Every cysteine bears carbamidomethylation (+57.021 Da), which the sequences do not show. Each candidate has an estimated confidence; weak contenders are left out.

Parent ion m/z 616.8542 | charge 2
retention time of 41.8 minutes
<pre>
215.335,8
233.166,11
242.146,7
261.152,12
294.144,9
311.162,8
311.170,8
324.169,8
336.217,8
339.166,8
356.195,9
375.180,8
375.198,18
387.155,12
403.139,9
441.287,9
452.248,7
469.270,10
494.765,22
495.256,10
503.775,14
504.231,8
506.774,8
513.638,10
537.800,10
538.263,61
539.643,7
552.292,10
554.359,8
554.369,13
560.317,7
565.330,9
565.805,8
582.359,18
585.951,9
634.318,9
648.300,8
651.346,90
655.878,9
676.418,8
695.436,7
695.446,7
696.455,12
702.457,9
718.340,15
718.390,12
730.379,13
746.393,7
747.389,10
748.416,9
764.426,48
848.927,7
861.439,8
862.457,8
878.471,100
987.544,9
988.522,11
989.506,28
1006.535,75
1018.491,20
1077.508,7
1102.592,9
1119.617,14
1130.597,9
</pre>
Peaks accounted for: 261.152 = y2 +NK; 375.198 = y3 +N; 538.263 = y4 +Y; 651.346 = y5 +L; 764.426 = y6 +I; 878.471 = y7 +N; 1006.535 = y8 +Q; 503.775 = y8++; 1119.617 = y9 +L; 560.317 = y9++; 469.270 = b4; 582.359 = b5 +I; 695.446 = b6 +L; 634.318 = y5-NH3; 861.439 = y7-NH3; 989.506 = y8-NH3; 495.256 = y8-NH3++; 1102.592 = y9-NH3; 452.248 = b4-NH3; 565.330 = b5-NH3; 554.369 = a5; 356.195 = internal LQN
Sequence: LLQNILYNNK 99%
Modified residues: none
Theoretical neutral mass: 1231.6925 Da
Error: +1.1 ppm
Intensity explained: 59%
Bonds covered: 8 of 9
Protein's organism: Candidatus Lokiarchaeum

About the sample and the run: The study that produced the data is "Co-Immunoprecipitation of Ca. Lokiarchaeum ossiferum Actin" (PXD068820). This sample is of Candidatus Lokiarchaeum ossiferum origin. Sample details: material: formaldehyde-crosslinked cell lysate; treatment: anti-Lokiactin antibody pull-down; extract: immunoprecipitation, on-bead digest. Enzymatic digestion was performed using trypsin. Run on timsTOF HT.